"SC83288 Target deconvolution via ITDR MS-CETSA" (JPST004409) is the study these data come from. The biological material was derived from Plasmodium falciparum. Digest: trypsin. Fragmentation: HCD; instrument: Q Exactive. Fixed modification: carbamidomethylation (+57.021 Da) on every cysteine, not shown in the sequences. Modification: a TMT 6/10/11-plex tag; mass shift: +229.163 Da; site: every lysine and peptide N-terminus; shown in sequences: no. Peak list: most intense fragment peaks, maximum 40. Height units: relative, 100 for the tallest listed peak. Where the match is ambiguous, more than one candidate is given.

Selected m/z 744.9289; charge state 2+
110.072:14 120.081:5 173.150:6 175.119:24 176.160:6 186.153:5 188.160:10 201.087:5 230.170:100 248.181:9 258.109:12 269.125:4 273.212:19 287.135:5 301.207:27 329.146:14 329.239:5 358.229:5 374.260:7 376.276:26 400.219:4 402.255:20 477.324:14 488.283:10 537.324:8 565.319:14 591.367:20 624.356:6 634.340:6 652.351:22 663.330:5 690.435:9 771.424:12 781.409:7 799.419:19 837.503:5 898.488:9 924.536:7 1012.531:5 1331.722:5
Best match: ATYSFVNTK
Confidence: 0.99
Elemental formula: C63[13C]8H111N13[15N]2O19; Calculated monoisotopic mass: 1487.8390 Da; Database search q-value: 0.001; Protein's organism: Plasmodium falciparum; Neutral mass: 1487.843 Da; Residues whose order the peaks leave open: none
Assignments:
- 120.081: immonium F
- 230.170: tag ion
- 273.212: a1
- 301.207: b1
- 374.260: a2
- 376.276: y1
- 402.255: b2
- 477.324: y2
- 537.324: a3
- 565.319: b3
- 591.367: y3
- 624.356: a4
- 634.340: b4-H2O
- 652.351: b4
- 690.435: y4
- 771.424: a5
- 781.409: b5-H2O
- 799.419: b5
- 837.503: y5
- 898.488: b6
- 924.536: y6
- 1012.531: b7